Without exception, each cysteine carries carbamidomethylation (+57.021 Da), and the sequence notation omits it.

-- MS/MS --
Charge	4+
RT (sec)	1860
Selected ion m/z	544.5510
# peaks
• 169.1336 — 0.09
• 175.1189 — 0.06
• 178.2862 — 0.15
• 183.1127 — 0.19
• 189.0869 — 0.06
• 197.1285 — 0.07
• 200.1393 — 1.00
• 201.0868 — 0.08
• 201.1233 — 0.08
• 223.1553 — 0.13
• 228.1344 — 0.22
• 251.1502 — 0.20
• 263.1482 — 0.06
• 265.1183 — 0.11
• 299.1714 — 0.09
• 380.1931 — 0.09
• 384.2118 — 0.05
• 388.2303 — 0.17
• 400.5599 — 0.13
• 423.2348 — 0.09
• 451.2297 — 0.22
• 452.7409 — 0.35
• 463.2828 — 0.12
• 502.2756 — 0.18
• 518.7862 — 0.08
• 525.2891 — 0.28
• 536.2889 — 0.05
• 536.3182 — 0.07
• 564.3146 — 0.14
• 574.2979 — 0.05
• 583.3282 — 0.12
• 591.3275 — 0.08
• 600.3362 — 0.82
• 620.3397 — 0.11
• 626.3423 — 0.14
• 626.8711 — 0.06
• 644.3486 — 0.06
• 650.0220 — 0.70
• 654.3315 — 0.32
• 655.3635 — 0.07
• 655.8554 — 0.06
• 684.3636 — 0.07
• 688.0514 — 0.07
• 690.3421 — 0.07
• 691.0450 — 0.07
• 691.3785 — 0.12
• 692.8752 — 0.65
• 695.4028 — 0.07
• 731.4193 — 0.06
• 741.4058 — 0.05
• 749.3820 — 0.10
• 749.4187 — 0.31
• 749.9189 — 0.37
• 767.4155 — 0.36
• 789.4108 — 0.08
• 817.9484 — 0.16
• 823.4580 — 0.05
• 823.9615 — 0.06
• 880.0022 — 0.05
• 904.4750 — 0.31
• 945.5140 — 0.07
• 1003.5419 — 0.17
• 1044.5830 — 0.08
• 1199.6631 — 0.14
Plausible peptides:
  NLAELHIGQPVVHLEHGVGR, confident
Elemental formula: C96H155N31O27
Calculated monoisotopic mass: 2174.1709 Da
Intensity explained: 77%
Species: Escherichia coli
Order not fixed by the main ion series: N1-L2, G8-Q9, P10-V11, G17-G19
Annotation:
mz,ion
169.1336,internal PV-CO
175.1189,y1
197.1285,internal PV
200.1393,a2
201.0868,internal AE
223.1553,internal LH-CO
228.1344,b2
251.1502,internal LH
263.1482,y5++
299.1714,b3
380.1931,internal ELH
384.2118,y7++
388.2303,y4
400.5599,y11+++
451.2297,internal AELH
452.7409,y8++
502.2756,y9++
525.2891,y5
583.3282,y16+++
591.3275,y11-H2O++
600.3362,y11++
626.3423,y17+++
650.0220,y18+++
654.3315,y6
655.3635,y12-H2O++
655.8554,y12-NH3++
684.3636,y13-NH3++
692.8752,y13++
749.4187,y14++
749.9189,y14++ M+1
767.4155,y7
817.9484,y15++
904.4750,y8
1003.5419,y9
1199.6631,y11

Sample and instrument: Organism: Escherichia coli. Recorded for this sample: run type: fraction series; strain: K12; material: affinity pull-down eluate from cell lysate; genotype: SPA-tagged nusG; treatment: anti-FLAG pull-down, bait NusG; extract: sulfo-SDA crosslinked tryptic peptides, peptide size exclusion fraction; fraction: SEC fraction 08. Proteolytic enzyme: trypsin. Analysis was carried out on Orbitrap Fusion Lumos.